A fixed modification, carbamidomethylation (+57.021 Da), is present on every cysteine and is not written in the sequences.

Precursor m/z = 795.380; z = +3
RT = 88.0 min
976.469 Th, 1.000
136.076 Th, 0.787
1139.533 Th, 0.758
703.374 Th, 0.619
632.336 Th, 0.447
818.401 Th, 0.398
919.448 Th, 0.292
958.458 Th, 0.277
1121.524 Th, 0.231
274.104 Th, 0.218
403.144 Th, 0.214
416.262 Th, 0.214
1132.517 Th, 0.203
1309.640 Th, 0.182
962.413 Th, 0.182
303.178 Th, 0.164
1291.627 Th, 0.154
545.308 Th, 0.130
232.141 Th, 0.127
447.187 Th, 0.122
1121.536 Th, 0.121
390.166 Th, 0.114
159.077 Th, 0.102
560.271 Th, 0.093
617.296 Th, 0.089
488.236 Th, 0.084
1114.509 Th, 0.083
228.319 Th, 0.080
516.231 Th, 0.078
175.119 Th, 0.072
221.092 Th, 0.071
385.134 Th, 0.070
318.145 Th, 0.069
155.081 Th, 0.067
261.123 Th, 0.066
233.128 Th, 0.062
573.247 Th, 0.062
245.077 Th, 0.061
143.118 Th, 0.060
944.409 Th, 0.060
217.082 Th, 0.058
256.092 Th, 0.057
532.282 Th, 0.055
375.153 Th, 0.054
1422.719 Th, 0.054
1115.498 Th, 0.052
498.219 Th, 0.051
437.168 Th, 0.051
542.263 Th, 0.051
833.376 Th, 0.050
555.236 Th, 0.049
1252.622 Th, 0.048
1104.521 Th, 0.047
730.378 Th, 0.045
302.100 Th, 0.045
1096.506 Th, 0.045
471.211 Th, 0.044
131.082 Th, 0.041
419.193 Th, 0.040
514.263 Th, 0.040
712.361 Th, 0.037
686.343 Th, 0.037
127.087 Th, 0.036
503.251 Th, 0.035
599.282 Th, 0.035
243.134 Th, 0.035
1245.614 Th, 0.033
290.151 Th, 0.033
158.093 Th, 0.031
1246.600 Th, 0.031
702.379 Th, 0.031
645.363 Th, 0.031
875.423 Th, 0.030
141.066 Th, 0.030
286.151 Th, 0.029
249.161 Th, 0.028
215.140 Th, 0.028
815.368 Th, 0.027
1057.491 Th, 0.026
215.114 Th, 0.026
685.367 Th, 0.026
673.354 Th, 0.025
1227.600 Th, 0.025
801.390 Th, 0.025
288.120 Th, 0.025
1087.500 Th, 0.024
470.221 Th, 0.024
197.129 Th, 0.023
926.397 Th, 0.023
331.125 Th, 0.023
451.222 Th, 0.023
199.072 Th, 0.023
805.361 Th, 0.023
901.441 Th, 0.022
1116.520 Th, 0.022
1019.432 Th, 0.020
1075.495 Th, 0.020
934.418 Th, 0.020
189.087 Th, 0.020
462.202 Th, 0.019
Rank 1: TGDEIGPYELGIYGTDASEIAGR, probability 99%
Modified residues: none
Matched intensity: 88%
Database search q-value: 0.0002
Measured neutral mass: 2383.118 Da
Labelled peaks:
y1+: 175.119
y2+: 232.141
y3+: 303.178
y4+: 416.262
y5+: 545.308
y6+: 632.336
y7+: 703.374
y8+: 818.401
y9+: 919.448
y10+: 976.469
y11+: 1139.533
y12+: 1252.622
y13+: 1309.640
y14+: 1422.719
b2+: 159.077
b3+: 274.104
b4+: 403.144
b5+: 516.231
b6+: 573.247
b8+: 833.376
b9+: 962.413
b10+: 1075.495
b11+: 1132.517
y1-NH3+: 158.093
y2-NH3+: 215.114
y3-NH3+: 286.151
y7-H2O+: 685.367
y7-NH3+: 686.343
y9-H2O+: 901.441
y9-H2O++: 451.222
y10-H2O+: 958.458
y11-H2O+: 1121.524
y13-H2O+: 1291.627
y21-H2O++: 1104.521
b2-H2O+: 141.066
b3-H2O+: 256.092
b4-H2O+: 385.134
b5-H2O+: 498.219
b6-H2O+: 555.236
b9-H2O+: 944.409
b10-H2O+: 1057.491
b11-H2O+: 1114.509
b12-H2O+: 1227.600
a2+: 131.082
a4+: 375.153
a5+: 488.236
a9+: 934.418
GP-CO internal: 127.087
GP internal: 155.081
TD-CO internal: 189.087
TD-H2O internal: 199.072
EI-CO internal: 215.140
TD internal: 217.082
YG internal: 221.092
PY-CO internal: 233.128
EI internal: 243.134
DE internal: 245.077
PY internal: 261.123
TDA internal: 288.120
GDE internal: 302.100
GPY internal: 318.145
PYE internal: 390.166
YGTD internal: 437.168
GPYE internal: 447.187
PYEL internal: 503.251
PYELG internal: 560.271
PYELGI internal: 673.354
imm. Y: 136.076

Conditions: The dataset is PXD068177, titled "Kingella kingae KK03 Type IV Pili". The sample was taken from Kingella kingae PYKK081. Pili sheared from plate-grown bacteria, ultracentrifuged and ammonium sulfate precipitated; PreOmics iST in-solution LysC/trypsin digestion; nano UPLC on Orbitrap Exploris 480, data-dependent acquisition; MaxQuant search. The sample: strain: KK03; genotype: wild type; material: purified type IV pili; medium: chocolate agar. Proteolytic enzyme: trypsin. The instrument was Orbitrap Exploris 480.